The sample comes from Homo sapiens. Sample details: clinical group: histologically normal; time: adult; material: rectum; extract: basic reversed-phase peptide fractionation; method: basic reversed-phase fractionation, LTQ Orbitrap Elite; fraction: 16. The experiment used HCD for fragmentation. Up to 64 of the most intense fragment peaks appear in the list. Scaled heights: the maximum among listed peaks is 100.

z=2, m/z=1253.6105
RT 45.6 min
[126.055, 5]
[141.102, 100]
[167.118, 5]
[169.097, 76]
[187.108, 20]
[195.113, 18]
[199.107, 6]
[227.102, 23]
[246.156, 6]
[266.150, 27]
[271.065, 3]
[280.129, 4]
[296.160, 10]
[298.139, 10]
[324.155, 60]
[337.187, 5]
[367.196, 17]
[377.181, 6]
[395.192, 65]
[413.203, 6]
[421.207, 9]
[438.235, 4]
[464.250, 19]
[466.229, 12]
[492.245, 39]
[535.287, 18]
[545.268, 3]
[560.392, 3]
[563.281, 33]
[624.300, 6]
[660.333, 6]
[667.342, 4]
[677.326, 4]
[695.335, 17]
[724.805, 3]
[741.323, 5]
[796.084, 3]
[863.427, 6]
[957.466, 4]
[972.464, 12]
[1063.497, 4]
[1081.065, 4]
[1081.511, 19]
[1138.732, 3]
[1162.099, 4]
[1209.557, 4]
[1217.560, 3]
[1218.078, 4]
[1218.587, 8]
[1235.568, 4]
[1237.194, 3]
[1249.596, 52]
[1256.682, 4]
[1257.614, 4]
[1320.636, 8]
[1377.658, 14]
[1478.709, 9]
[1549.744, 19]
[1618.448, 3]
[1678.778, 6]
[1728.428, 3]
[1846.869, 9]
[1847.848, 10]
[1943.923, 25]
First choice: APPEPAPPAEATGAPAPSRPC(cam)APEPA [secure, 99%]
Mods: carbamidomethylation on C21
Formula: C109H168N30O36S
Precursor error: +4.2 ppm
Share of listed intensity explained: 86%
Protein: Matrix-remodeling-associated protein 7 (MXRA7, P84157)
Organism: Homo sapiens
Neutral mass: 2505.206 Da
Order not shown by the fragments: P8-A9, P15-A16, P17-R19, P20-A22, P23-E24, P25-A26
Assignments: a2 141.102, internal-PP-CO 167.118, b2 169.097, y2 187.108, internal-PP 195.113, internal-PE-CO 199.107, internal-PE 227.102, b3 266.150, y3-H2O 298.139, internal-PPE 324.155, internal-APPA 337.187, a4 367.196, b4-H2O 377.181, b4 395.192, y4 413.203, internal-PPEP 421.207, a5 464.250, y5-H2O 466.229, b5 492.245, a6 535.287, b6-H2O 545.268, b6 563.281, b7 660.333, y7 741.323, b10 957.466, y20^2 972.464, y10-H2O 1063.497, y10 1081.511, y25^2 1218.078, y25^2 M+1 1218.587, y12 1249.596, b14 1257.614, y13 1320.636, y14 1377.658, y15 1478.709, y16 1549.744, y17 1678.778, y19 1846.869, y20 1943.923